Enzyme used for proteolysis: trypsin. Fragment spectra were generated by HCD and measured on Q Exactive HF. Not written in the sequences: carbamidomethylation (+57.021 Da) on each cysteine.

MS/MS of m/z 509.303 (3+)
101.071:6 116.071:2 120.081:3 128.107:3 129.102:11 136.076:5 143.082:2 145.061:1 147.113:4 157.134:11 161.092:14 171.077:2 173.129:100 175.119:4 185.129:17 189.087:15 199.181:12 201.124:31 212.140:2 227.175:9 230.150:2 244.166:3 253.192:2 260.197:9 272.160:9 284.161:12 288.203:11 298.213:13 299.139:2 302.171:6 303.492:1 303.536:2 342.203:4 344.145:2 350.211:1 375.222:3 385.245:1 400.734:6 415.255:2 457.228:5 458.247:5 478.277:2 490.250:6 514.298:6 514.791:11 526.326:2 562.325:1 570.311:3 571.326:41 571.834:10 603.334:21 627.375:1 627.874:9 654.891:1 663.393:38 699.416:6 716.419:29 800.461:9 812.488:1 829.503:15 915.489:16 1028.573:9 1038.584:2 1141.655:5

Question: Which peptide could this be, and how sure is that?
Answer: {"TVAILLDTKGPEIR": "99%"}

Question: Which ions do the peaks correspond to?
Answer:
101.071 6 ?
116.071 2 ?
120.081 3 ?
128.107 3 ?
129.102 11 ?
136.076 5 ?
143.082 2 ?
145.061 1 ?
147.113 4 ?
157.134 11 int(AI-CO)
161.092 14 ?
171.077 2 ?
173.129 100 a2
175.119 4 y1
185.129 17 int(AI)
189.087 15 ?
199.181 12 int(IL-CO)
201.124 31 b2
212.140 2 int(TK-H2O)
227.175 9 int(IL)
230.150 2 int(TK)
244.166 3 a3
253.192 2 ?
260.197 9 ?
272.160 9 b3
284.161 12 ?
288.203 11 y2
298.213 13 int(AIL)
299.139 2 ?
302.171 6 ?
303.492 1 ?
303.536 2 ?
342.203 4 int(LLD)
344.145 2 ?
350.211 1 y6(2+)
375.222 3 ?
385.245 1 b4
400.734 6 y7(2+)
415.255 2 ?
457.228 5 ?
458.247 5 y8(2+)
478.277 2 ?
490.250 6 ?
514.298 6 y4
514.791 11 y9(2+)
526.326 2 ?
562.325 1 y10-H2O(2+)
570.311 3 ?
571.326 41 ?
571.834 10 ?
603.334 21 ?
627.375 1 ?
627.874 9 y11(2+)
654.891 1 ?
663.393 38 y12(2+)
699.416 6 y6
716.419 29 ?
800.461 9 y7
812.488 1 ?
829.503 15 ?
915.489 16 y8
1028.573 9 y9
1038.584 2 ?
1141.655 5 y10

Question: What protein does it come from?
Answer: Pyruvate kinase (DFP98_10611, A0A3D9KC81, Cohnella phaseoli), residues 60 to 73 (not unique: other genes encoding it, 1).

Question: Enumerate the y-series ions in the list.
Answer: y1, y2, y4, y6, y7, y8, y9, y10, y11 and y12.